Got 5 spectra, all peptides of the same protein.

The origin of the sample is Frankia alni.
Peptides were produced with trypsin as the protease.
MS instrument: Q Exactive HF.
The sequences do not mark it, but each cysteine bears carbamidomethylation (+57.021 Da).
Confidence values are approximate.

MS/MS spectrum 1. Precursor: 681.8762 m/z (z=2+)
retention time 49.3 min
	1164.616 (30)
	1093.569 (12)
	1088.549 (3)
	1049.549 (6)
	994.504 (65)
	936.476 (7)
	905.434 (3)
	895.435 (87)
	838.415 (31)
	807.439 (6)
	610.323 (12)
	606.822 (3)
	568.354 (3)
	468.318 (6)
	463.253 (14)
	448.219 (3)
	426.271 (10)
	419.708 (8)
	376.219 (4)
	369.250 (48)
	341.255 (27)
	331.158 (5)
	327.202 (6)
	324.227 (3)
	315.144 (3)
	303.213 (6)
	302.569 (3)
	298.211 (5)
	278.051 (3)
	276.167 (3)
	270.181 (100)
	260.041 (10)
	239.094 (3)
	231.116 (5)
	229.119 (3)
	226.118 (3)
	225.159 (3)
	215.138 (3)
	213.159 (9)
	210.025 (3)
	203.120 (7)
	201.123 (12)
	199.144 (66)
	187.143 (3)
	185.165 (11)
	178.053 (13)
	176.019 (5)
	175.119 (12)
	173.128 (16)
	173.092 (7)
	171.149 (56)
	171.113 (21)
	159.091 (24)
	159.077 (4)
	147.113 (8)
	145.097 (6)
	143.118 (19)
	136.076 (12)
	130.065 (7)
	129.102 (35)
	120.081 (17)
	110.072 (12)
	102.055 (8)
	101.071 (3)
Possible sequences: {"VVAVVGPMFSGATK": "99%"}
Interpreted peaks:
147.11,y1
376.22,y4
463.25,y5
610.32,y6
838.42,y8
419.71,y8^2
895.44,y9
448.22,y9^2
994.50,y10
1093.57,y11
1164.62,y12
199.14,b2
270.18,b3
369.25,b4
468.32,b5
129.10,y1-H2O
171.15,a2
341.26,a4
143.12,internal-VA-CO
145.10,internal-AT-CO
171.11,internal-VA
173.09,internal-AT
327.20,internal-AVVG
120.08,imm F

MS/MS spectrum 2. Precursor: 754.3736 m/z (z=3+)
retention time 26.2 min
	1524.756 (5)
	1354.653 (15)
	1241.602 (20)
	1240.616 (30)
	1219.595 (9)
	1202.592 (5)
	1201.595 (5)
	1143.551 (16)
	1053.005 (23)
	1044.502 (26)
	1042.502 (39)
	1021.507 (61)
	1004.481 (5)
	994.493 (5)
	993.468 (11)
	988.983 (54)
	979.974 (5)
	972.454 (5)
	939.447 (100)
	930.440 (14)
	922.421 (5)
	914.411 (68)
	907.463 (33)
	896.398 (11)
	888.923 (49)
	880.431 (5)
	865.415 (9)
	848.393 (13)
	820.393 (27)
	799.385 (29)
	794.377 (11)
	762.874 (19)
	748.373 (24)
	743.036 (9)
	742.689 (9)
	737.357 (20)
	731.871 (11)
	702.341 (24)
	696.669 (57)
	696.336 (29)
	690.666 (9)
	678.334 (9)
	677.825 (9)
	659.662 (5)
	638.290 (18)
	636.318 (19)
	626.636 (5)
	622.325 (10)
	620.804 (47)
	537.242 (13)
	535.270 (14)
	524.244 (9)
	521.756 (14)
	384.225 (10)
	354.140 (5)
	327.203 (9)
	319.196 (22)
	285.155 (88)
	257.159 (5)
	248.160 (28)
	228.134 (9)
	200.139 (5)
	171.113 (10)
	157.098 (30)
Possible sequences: {"GVQVTHDGINPTKDYTSEATK": "99%"}
Interpreted peaks:
248.16,y2
319.20,y3
535.27,y5
636.32,y6
799.39,y7
914.41,y8
1042.50,y9
521.76,y9^2
1143.55,y10
1240.62,y11
620.80,y11^2
1354.65,y12
677.83,y12^2
1524.76,y14
762.87,y14^2
820.39,y15^2
888.92,y16^2
939.45,y17^2
988.98,y18^2
1053.01,y19^2
702.34,y19^3
157.10,b2
285.16,b3
384.23,b4
622.33,b6
737.36,b7
794.38,b8
907.46,b9
1021.51,b10
1219.60,b12
731.87,b14^2
896.40,y8-H2O
930.44,y17-H2O^2
979.97,y18-H2O^2
1044.50,y19-NH3^2
1004.48,b10-NH3
1201.60,b12-H2O
1202.59,b12-NH3
257.16,a3
748.37,parent-H2O^3
171.11,internal-GI
200.14,internal-VQ-CO
228.13,internal-VQ
327.20,internal-VQV
354.14,internal-THD

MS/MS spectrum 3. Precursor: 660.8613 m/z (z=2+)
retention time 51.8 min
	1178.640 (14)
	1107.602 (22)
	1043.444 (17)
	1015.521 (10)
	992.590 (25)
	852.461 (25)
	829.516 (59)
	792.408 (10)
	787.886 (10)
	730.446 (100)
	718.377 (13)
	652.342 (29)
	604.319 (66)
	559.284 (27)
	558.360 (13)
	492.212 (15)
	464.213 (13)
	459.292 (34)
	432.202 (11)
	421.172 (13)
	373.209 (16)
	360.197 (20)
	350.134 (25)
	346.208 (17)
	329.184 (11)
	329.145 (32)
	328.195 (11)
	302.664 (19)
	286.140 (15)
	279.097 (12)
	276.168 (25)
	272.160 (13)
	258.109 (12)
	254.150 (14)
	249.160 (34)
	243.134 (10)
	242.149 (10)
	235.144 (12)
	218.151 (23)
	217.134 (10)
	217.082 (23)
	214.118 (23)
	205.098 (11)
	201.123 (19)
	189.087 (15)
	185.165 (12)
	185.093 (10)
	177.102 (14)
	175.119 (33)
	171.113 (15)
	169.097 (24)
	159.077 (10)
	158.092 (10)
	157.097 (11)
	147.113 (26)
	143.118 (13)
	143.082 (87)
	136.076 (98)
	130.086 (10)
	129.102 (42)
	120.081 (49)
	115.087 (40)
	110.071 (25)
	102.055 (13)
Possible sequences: {"AAADYVATVLQAK": "99%"}
Interpreted peaks:
147.11,y1
218.15,y2
346.21,y3
459.29,y4
558.36,y5
730.45,y7
829.52,y8
1107.60,y10
1178.64,y11
143.08,b2
214.12,b3
329.15,b4
492.21,b5
129.10,y1-H2O
130.09,y1-NH3
201.12,y2-NH3
328.20,y3-H2O
329.18,y3-NH3
115.09,a2
464.21,a5
652.34,parent-NH3^2
143.12,internal-VA-CO
171.11,internal-VA
242.15,internal-LQ
254.15,internal-VAT-H2O
258.11,internal-AAD
272.16,internal-VAT
279.10,internal-DY
350.13,internal-ADY
421.17,internal-AADY
136.08,imm Y

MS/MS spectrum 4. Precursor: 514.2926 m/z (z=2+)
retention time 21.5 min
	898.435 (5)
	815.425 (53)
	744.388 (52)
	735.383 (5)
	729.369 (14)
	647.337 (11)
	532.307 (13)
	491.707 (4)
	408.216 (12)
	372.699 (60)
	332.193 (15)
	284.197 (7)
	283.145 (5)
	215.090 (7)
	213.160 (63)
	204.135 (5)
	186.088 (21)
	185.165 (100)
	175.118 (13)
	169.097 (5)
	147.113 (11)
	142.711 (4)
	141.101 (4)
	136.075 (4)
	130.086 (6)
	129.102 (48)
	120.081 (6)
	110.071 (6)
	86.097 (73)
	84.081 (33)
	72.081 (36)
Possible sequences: {"VIAPDTVQGK": "99%"}
Interpreted peaks:
147.11,y1
204.14,y2
332.19,y3
532.31,y5
647.34,y6
744.39,y7
372.70,y7^2
815.43,y8
408.22,y8^2
213.16,b2
284.20,b3
129.10,y1-H2O
130.09,y1-NH3
185.17,a2
141.10,internal-AP-CO
169.10,internal-AP
186.09,internal-QG
72.08,imm V
84.08,imm K-NH3
86.10,imm L/I

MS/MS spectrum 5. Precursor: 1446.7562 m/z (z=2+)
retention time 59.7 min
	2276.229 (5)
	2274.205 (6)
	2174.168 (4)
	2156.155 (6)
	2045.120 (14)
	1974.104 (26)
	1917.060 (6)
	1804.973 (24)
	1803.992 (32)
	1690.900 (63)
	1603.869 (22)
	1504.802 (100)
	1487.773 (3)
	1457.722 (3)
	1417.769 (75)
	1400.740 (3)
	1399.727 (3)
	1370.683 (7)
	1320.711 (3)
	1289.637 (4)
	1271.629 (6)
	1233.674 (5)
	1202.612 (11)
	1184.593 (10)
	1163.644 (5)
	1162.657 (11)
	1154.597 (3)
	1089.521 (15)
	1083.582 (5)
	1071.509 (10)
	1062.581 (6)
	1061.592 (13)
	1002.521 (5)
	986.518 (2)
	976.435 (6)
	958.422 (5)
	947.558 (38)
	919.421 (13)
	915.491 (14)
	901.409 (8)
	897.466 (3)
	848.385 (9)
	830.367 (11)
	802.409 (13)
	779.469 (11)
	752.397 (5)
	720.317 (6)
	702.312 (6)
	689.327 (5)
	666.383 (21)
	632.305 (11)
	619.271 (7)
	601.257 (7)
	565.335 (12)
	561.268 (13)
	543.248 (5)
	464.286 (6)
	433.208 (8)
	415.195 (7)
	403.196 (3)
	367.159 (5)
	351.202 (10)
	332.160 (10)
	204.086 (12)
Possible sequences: {"ASEPAYTQAGLLSVSPSATNPALTTLGFK": "99%"}
Interpreted peaks:
351.20,y3
464.29,y4
565.34,y5
666.38,y6
779.47,y7
947.56,y9
1061.59,y10
1162.66,y11
1233.67,y12
1320.71,y13
1417.77,y14
1504.80,y15
1603.87,y16
1690.90,y17
1803.99,y18
1917.06,y19
1974.10,y20
2045.12,y21
2274.21,y23
619.27,b6
720.32,b7
848.39,b8
919.42,b9
976.44,b10
1089.52,b11
1202.61,b12
1289.64,b13
1400.74,y14-NH3
1487.77,y15-NH3
2156.16,y22-NH3
367.16,b4-H2O
601.26,b6-H2O
702.31,b7-H2O
830.37,b8-H2O
901.41,b9-H2O
958.42,b10-H2O
1071.51,b11-H2O
1184.59,b12-H2O
1271.63,b13-H2O
1370.68,b14-H2O
1457.72,b15-H2O
332.16,internal-PAY
433.21,internal-PAYT
561.27,internal-PAYTQ
632.31,internal-PAYTQA

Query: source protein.
Branched-chain amino acid ABC transporter (FRAAL0725, Q0RSR2).

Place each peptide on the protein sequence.
VVAVVGPMFSGATK (89-102), ASEPAYTQAGLLSVSPSATNPALTTLGFK (103-131), VIAPDTVQGK (136-145), AAADYVATVLQAK (146-158), GVQVTHDGINPTKDYTSEATK (185-205).

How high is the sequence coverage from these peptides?
They account for 87 of the protein's 374 residues (23%).